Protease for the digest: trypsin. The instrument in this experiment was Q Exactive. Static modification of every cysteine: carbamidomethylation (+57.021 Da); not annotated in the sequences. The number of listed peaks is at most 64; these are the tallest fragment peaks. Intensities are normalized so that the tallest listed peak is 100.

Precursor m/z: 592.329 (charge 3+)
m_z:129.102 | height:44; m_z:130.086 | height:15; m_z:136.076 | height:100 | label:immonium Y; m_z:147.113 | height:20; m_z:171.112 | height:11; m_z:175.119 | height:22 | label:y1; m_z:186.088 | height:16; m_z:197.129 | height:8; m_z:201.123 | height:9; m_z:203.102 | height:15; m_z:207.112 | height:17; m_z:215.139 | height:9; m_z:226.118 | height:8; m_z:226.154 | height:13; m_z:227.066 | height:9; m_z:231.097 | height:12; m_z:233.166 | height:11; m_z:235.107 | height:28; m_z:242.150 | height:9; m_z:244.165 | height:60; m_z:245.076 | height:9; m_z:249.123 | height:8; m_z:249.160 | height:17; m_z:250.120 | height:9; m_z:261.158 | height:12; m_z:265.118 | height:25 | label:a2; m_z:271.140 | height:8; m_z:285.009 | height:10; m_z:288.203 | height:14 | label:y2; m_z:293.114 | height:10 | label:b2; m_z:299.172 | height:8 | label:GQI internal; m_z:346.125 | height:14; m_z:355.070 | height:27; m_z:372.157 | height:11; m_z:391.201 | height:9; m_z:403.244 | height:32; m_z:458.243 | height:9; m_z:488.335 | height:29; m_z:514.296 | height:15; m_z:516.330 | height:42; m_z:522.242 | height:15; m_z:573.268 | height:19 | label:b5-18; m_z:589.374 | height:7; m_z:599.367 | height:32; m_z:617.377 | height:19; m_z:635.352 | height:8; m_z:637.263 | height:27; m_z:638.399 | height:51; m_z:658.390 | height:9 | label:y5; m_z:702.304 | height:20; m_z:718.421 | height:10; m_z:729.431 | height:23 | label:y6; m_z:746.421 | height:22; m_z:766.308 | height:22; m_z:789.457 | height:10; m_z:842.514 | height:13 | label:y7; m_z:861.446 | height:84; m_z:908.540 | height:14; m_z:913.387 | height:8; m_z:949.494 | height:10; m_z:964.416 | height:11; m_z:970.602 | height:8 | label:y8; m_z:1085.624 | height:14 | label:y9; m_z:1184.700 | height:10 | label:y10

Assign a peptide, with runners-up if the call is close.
{"YEGQIVDKLALQEIR": 0.99}
Probably mixed in: RVFITEDFEDM[Oxidation]MPK (3+, m/z 591.95): 147.113 [y1] | 244.165 [y2] | 403.244 [b3] | 516.330 [b4] | 522.242 [y4] | 617.377 [b5] | 746.421 [b6] | 766.308 [y6] | 861.446 [b7]